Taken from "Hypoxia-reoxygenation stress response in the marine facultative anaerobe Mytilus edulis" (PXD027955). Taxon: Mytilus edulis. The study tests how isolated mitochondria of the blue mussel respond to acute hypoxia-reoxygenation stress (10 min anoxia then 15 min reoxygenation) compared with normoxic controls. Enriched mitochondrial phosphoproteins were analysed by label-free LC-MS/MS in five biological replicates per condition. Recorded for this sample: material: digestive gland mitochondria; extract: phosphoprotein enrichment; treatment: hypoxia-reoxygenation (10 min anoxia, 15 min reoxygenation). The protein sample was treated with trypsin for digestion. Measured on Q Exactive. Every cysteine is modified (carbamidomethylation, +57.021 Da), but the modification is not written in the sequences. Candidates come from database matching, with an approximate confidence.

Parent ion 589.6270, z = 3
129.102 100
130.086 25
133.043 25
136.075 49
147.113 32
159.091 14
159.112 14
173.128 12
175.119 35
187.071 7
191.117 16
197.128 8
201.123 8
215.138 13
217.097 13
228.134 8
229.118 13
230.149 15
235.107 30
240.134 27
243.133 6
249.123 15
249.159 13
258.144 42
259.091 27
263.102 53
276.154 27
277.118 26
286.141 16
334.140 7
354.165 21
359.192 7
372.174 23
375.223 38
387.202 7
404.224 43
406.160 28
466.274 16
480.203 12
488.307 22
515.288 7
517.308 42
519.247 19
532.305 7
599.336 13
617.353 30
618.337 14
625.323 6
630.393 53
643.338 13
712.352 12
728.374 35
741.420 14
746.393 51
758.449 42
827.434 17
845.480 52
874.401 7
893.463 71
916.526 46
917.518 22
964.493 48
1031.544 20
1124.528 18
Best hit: TKEGVQCAFEELVEK (99%)
Mods: only the fixed ones | Calculated mass: 1765.8557 Da | Intensity explained: 47% | Cleavages seen: 12 of 14 | Residues the ladder does not order: T1-K2, G4-V5
Marked peaks: 129.102 -> y1-H2O; 130.086 -> y1-NH3; 133.043 -> immonium C(cam); 147.113 -> y1; 230.149 -> b2; 258.144 -> b5++; 276.154 -> y2; 286.141 -> EGV internal; 354.165 -> EEL-H2O internal; 359.192 -> b3; 372.174 -> EEL internal; 375.223 -> y3; 406.160 -> FEE internal; 488.307 -> y4; 515.288 -> b5; 519.247 -> FEEL internal; 599.336 -> y5-H2O; 617.353 -> y5; 625.323 -> b6-H2O; 643.338 -> b6; 728.374 -> y6-H2O; 746.393 -> y6; 874.401 -> b8; 893.463 -> y7; 964.493 -> y8; 1124.528 -> y9